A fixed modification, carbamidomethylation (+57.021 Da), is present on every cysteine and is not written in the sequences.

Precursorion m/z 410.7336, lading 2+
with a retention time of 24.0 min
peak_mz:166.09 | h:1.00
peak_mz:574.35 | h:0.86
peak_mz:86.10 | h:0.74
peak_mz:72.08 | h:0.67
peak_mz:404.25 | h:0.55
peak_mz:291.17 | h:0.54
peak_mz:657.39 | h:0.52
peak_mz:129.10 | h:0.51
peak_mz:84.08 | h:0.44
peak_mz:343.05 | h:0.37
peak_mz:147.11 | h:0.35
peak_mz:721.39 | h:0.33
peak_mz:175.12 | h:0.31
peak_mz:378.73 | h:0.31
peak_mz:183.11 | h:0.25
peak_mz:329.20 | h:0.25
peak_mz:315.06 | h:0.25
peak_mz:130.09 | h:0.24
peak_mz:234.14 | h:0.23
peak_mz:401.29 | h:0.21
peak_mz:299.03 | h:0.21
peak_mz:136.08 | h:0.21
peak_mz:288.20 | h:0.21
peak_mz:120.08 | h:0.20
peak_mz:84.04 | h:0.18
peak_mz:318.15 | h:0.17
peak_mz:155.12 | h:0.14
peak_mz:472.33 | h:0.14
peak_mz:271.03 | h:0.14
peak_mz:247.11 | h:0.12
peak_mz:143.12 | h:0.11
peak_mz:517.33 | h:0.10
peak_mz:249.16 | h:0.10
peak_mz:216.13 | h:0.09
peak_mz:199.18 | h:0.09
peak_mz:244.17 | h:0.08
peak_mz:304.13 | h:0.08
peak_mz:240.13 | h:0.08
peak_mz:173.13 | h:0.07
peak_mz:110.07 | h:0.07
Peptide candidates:
#1 VM[Oxidation]GILGSK [secure]
Modifications: oxidation on M2; Chemical formula: C35H65N9O11S; Theoretical neutral mass: 819.4524 Da; Mass error: +0.3 ppm; Matched intensity: 62%; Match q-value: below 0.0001; Taxon: Pisum sativum
Ion assignments: {"72.08": "imm(V)", "84.08": "imm(K-NH3)", "86.10": "imm(L/I)", "129.10": "y1-H2O", "130.09": "y1-NH3", "147.11": "y1", "183.11": "b2-CH4SO", "216.13": "y2-H2O", "234.14": "y2", "240.13": "b3-CH4SO", "247.11": "b2", "291.17": "y3", "304.13": "b3", "318.15": "int M[Oxidation]GI", "378.73": "prec-CH4SO^2", "404.25": "y4", "517.33": "y5", "574.35": "y6", "657.39": "y7-CH4SO", "721.39": "y7"}

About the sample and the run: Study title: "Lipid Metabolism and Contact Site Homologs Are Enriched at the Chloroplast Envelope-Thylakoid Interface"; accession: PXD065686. The sample comes from Lathyrus oleraceus. The proteins underwent trypsin digestion. Instrument: Orbitrap Eclipse.